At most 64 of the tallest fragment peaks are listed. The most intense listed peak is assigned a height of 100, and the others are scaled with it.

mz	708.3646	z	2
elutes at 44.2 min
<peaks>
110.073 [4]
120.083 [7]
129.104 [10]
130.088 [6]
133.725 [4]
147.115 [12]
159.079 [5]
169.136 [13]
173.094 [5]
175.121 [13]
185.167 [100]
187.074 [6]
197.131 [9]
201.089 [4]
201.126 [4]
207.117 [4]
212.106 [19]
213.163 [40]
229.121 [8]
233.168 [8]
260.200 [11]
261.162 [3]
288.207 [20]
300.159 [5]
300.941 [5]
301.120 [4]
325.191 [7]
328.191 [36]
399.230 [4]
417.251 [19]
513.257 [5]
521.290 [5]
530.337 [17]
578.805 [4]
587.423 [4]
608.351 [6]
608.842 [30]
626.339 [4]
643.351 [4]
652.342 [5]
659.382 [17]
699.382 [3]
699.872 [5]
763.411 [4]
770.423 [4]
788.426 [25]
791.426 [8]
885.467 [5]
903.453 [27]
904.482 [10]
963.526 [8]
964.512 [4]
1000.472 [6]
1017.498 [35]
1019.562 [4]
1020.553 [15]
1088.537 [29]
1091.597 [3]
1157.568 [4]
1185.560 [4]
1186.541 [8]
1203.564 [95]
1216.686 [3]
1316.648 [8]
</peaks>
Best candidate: VLDANDEEIELR (near certain)
Chemical formula: C59H98N16O24
Intensity explained: 66%
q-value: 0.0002
Organism: Carnobacterium maltaromaticum
Identified fragments:
ion	m/z
internal-DA-CO	159.079
y1+	175.121
a2+	185.167
internal-DA	187.074
internal-LD-CO	201.126
b2+	213.163
internal-LD	229.121
y2+	288.207
internal-LDA	300.159
internal-DAN	301.120
b3+	328.191
b4+	399.230
y3+	417.251
y4+	530.337
y5+	659.382
y6+	788.426
y7+	903.453
y8-NH3+	1000.472
y8+	1017.498
y9+	1088.537
y10-H2O+	1185.560
y10-NH3+	1186.541
y10+	1203.564
y11+	1316.648

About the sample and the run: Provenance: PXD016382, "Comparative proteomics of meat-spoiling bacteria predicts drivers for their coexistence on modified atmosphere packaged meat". Experimental condition: material: bacterial cells; medium: meat simulation medium; time: exponential growth phase. The proteins underwent trypsin digestion. Measured on Q Exactive HF-X (HCD).